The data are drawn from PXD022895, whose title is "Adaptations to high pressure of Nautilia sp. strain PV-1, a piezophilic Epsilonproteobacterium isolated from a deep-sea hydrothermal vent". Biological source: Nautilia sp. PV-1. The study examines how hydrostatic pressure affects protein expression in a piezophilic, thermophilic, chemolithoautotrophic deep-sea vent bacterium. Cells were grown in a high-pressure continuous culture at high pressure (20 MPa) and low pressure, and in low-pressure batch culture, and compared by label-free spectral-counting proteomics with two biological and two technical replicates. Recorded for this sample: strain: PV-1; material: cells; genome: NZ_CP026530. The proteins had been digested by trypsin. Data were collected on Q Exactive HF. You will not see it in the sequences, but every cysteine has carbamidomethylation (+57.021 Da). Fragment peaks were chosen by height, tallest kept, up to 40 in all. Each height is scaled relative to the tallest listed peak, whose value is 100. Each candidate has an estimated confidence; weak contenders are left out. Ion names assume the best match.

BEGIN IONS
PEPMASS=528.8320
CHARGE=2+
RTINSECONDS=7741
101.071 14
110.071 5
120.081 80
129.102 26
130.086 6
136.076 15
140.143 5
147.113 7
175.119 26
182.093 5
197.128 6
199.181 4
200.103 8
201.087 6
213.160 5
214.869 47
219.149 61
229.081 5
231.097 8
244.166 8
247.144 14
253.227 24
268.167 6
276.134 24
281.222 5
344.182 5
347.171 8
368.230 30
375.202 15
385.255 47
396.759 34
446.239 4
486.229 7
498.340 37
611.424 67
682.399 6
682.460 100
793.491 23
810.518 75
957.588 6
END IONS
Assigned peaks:
175.119 → y1
385.255 → y3
498.340 → y4
611.424 → y5
682.460 → y6
810.518 → y7
957.588 → y8
247.144 → b2
375.202 → b3
446.239 → b4
368.230 → y3-NH3
793.491 → y7-NH3
219.149 → a2
200.103 → internal QA
276.134 → internal FQ
347.171 → internal FQA
101.071 → immonium Q
120.081 → immonium F
Possible sequences: {"VFQAILPLR": "almost certain"}
Modifications: none | Formula: C51H85N13O11 | Precursor error: +0.3 ppm | Explained intensity: 72% | Backbone bonds with an ion: 7 of 8 | From protein: DNA gyrase subunit B (gyrB, B9L737) | Protein positions: 437-445 | Neutral mass: 1055.649 Da | Stretches of unproven order: P7-L8